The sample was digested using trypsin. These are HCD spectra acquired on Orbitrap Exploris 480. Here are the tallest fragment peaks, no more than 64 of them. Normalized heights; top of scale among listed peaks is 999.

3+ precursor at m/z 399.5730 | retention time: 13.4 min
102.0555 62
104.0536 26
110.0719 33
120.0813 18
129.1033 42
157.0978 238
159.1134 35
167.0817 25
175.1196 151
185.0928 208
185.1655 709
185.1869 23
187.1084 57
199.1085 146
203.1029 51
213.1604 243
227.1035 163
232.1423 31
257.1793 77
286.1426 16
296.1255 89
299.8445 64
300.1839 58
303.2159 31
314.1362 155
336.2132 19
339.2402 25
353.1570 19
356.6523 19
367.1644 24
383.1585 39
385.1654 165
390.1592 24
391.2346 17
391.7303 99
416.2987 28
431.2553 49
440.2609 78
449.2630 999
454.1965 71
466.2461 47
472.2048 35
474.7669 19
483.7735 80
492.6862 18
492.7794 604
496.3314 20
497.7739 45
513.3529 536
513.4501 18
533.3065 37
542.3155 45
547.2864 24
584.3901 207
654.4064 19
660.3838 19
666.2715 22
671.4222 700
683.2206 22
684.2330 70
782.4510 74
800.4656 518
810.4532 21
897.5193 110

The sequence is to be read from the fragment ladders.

The precursor at m/z 399.5730, charge 3+, has a neutral mass of 1195.697 Da.

y series, read from the C-terminus, starting from water plus a proton (19.018):
y1 175.1196: +156.1018 = R
y2 303.2159: +128.0963 = K
y3 416.2987: +113.0828 = L/I
y4 513.3529: +97.0542 = P
y5 584.3901: +71.0372 = A
y6 671.4222: +87.0321 = S
y7 800.4656: +129.0434 = E
y8 897.5193: +97.0537 = P
Intact peptide (MH+) less the final y ion: 299.19 = a stretch that the mass alone does not identify

That gives {299.19}PESAPLKR; these steps do not settle the rest. Mass does not tell L from I, so L stands for either.

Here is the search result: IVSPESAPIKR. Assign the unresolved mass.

299.19: IVS, 299.185 by calculation
Calculated mass 1195.692 Da; observed 1195.697 Da.

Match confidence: firm
Ions assigned: 175.1196 y1; 303.2159 y2; 416.2987 y3; 513.3529 y4; 257.1793 y4++; 584.3901 y5; 671.4222 y6; 336.2132 y6++; 800.4656 y7; 897.5193 y8; 449.2630 y8++; 299.8445 y8+++; 492.7794 y9++; 542.3155 y10++; 213.1604 b2; 496.3314 y4-NH3; 782.4510 y7-H2O; 391.7303 y7-H2O++; 440.2609 y8-H2O++; 483.7735 y9-H2O++; 533.3065 y10-H2O++; 185.1655 a2; 157.0978 int SP-CO; 159.1134 int VS-CO; 167.0817 int SP-H2O; 185.0928 int SP; 187.1084 int VS; 199.1085 int PE-CO; 227.1035 int PE; 296.1255 int SPE-H2O; 314.1362 int SPE; 339.2402 int PIK; 102.0555 E immonium